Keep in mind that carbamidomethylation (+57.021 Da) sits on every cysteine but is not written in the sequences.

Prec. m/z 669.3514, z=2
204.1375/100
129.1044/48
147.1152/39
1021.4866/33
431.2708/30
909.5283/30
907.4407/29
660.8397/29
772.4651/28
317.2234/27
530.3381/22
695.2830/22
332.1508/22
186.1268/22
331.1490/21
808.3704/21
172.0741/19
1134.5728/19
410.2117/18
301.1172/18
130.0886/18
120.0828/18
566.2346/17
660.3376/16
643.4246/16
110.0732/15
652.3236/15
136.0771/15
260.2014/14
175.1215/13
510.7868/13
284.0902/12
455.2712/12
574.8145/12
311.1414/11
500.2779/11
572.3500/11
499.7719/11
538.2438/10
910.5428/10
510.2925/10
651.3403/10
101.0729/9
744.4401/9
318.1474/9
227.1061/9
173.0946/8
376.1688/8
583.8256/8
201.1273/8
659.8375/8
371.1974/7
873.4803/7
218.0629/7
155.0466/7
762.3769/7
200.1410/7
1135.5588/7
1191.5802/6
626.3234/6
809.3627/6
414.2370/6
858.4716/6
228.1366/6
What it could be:
* GNEQHELVNIGK, 99%
PTMs: none | Elemental formula: C56H92N18O20 | Precursor error: +11.0 ppm | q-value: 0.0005 | Precursor neutral mass: 1336.688 Da | Peptide ends: one end was not made by the enzyme | Order not fixed by the main ion series: G1-N2
Identified fragments: 147.1152 is y1, 204.1375 is y2, 317.2234 is y3, 431.2708 is y4, 530.3381 is y5, 643.4246 is y6, 772.4651 is y7, 909.5283 is y8, 455.2712 is y8++, 583.8256 is y10++, 172.0741 is b2, 301.1172 is b3, 566.2346 is b5, 695.2830 is b6, 808.3704 is b7, 907.4407 is b8, 1021.4866 is b9, 1134.5728 is b10, 129.1044 is y1-H2O, 130.0886 is y1-NH3, 186.1268 is y2-H2O, 414.2370 is y4-NH3, 510.2925 is y9-H2O++, 510.7868 is y9-NH3++, 574.8145 is y10-H2O++, 155.0466 is b2-NH3, 284.0902 is b3-NH3, 538.2438 is a5, 660.8397 is precursor-NH3++, 200.1410 is internal-NI-CO, 228.1366 is internal-NI, 101.0729 is imm(Q), 110.0732 is imm(H)

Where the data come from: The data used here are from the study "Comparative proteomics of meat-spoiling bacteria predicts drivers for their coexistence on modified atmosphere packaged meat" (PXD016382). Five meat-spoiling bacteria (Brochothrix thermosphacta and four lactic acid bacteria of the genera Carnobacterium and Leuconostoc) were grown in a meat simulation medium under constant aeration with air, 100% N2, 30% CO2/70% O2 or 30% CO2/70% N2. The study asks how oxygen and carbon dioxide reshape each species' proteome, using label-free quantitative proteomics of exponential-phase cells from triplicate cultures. Conditions of this sample: material: bacterial cells; medium: meat simulation medium; time: exponential growth phase. Cleavage enzyme: trypsin. Fragmentation by HCD; spectra measured on Q Exactive HF-X.